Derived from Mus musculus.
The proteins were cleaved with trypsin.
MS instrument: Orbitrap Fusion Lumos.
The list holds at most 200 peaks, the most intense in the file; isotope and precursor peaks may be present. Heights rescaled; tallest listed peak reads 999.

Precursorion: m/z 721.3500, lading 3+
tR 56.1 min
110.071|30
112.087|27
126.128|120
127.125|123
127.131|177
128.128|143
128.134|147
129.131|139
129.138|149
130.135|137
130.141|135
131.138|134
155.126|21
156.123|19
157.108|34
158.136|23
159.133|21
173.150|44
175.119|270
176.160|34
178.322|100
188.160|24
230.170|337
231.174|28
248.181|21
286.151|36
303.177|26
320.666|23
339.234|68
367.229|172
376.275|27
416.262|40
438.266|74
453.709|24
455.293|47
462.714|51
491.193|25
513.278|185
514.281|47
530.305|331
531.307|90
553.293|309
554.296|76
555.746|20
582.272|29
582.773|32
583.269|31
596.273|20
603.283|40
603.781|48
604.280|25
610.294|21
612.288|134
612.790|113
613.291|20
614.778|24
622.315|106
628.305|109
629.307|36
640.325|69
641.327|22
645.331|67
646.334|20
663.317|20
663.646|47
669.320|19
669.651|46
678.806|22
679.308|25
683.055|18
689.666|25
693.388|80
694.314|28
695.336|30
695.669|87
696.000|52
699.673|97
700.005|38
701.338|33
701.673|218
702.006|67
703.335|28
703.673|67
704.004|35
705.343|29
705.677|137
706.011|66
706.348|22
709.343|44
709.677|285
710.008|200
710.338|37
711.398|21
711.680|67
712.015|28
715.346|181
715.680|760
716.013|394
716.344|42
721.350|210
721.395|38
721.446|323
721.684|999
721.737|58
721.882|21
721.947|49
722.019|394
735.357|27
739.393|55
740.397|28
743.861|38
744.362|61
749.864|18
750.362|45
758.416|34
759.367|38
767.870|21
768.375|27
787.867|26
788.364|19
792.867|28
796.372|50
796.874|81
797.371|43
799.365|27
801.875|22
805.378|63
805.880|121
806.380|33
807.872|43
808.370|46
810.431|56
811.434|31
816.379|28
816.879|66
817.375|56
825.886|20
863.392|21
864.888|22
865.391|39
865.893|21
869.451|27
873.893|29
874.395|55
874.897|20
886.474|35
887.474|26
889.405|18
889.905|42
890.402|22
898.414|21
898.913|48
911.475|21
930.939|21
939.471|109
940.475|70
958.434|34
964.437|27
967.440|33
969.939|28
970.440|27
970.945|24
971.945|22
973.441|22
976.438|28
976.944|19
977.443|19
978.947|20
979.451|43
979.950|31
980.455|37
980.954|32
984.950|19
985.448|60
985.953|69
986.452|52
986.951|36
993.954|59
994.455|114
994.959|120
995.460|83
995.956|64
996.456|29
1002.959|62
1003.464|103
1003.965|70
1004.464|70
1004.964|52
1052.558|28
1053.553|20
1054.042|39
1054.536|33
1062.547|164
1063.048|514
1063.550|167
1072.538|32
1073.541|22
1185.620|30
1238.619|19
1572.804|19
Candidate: (+229.16)-HADSVAELGEQIDNLQR and a calcium ion in place of two protons (+37.947 Da), position not fixed by the fragments
Probability: 0.90
Precursor neutral mass: 2161.028 Da
What each peak is: 110.071 is Imm-H | 112.087 is Imm-R-NH3 | 126.128 is tag reporter | 127.125 is tag reporter | 127.131 is tag reporter | 128.128 is tag reporter | 128.134 is tag reporter | 129.131 is tag reporter | 129.138 is tag reporter | 130.135 is tag reporter | 130.141 is tag reporter | 131.138 is tag reporter | 157.108 is y1-H2O+ | 175.119 is y1+ | 230.170 is cleaved tag | 231.174 is cleaved tag isotope | 286.151 is y2-NH3+ | 303.177 is y2+ | 320.666 is b4++ | 339.234 is a1+ | 367.229 is b1+ | 416.262 is y3+ | 438.266 is b2+ | 513.278 is y4-NH3+ | 514.281 is y4-NH3+ isotope | 530.305 is y4+ | 531.307 is y4+ isotope | 553.293 is b3+ | 554.296 is b3+ isotope | 555.746 is y9++ | 603.283 is y10-H2O++ | 603.781 is y10-NH3++ | 604.280 is y10-NH3++ isotope | 612.288 is y10++ | 612.790 is y10++ isotope | 613.291 is y10++ 2nd isotope | 622.315 is b4-H2O+ | 628.305 is y5-NH3+ | 629.307 is y5-NH3+ isotope | 640.325 is b4+ | 641.327 is b4+ isotope | 645.331 is y5+ | 646.334 is y5+ isotope | 711.398 is a5+ | 715.346 is parent-H2O+++ | 715.680 is parent-NH3+++ | 716.013 is parent-NH3+++ isotope | 716.344 is parent-NH3+++ 2nd isotope | 721.350 is parent+++ | 739.393 is b5+ | 740.397 is b5+ isotope | 758.416 is y6+ | 796.372 is y14-H2O++ | 796.874 is y14-H2O++ isotope | 797.371 is y14-H2O++ 2nd isotope | 805.378 is y14++ | 805.880 is y14++ isotope | 806.380 is y14++ 2nd isotope | 807.872 is b13-H2O++ | 808.370 is b13-H2O++ isotope | 810.431 is b6+ | 811.434 is b6+ isotope | 816.879 is b13++ | 817.375 is b13++ isotope | 864.888 is b14-H2O++ | 865.391 is b14-H2O++ isotope | 865.893 is b14-H2O++ 2nd isotope | 869.451 is y7-NH3+ | 873.893 is b14++ | 874.395 is b14++ isotope | 874.897 is b14++ 2nd isotope | 886.474 is y7+ | 887.474 is y7+ isotope | 889.405 is y16-H2O++ | 889.905 is y16-NH3++ | 890.402 is y16-NH3++ isotope | 898.414 is y16++ | 911.475 is a7+ | 939.471 is b7+ | 940.475 is b7+ isotope | 1052.558 is b8+ | 1053.553 is b8+ isotope